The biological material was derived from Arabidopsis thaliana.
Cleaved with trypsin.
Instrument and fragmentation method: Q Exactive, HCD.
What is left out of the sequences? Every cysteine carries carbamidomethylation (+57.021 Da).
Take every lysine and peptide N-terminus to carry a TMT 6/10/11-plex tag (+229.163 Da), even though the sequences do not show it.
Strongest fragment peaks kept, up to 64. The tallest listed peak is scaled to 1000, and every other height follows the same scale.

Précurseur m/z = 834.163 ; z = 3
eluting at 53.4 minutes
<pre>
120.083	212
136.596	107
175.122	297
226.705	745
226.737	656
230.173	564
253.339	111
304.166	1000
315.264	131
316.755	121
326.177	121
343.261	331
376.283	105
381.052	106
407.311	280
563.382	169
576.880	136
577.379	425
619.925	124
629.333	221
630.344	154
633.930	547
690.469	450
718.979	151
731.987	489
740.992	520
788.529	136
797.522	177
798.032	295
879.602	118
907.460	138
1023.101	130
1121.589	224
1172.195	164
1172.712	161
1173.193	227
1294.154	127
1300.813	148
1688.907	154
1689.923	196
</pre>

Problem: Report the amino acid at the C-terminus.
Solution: Arginine [R].

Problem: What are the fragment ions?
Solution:
- 175.122: y1 +R
- 304.166: y2 +E
- 629.333: y5 +PID
- 907.460: y7 +MF
- 1121.589: y9 +TL
- 1023.101: y16^2
- 343.261: b1 +L
- 407.311: b3^2 +LK
- 577.379: b7^2
- 633.930: b8^2 +L
- 690.469: b9^2 +I
- 740.992: b10^2 +T
- 797.522: b11^2 +L
- 731.987: b10-H2O^2
- 788.529: b11-H2O^2
- 315.264: a1
- 326.177: internal-PID
- 120.083: F immonium
- 230.173: cleaved tag
- 630.344: y5 13C
- 798.032: b11^2 13C

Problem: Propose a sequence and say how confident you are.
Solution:
- LLKPGGELITLMFPIDER, 0.99

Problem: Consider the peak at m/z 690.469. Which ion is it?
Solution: Assignment for m/z 690.469: b9^2, i.e. the first 9 residues (LLKPGGELI), charge 2+.

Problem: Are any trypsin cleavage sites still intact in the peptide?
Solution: Missed cleavages: none.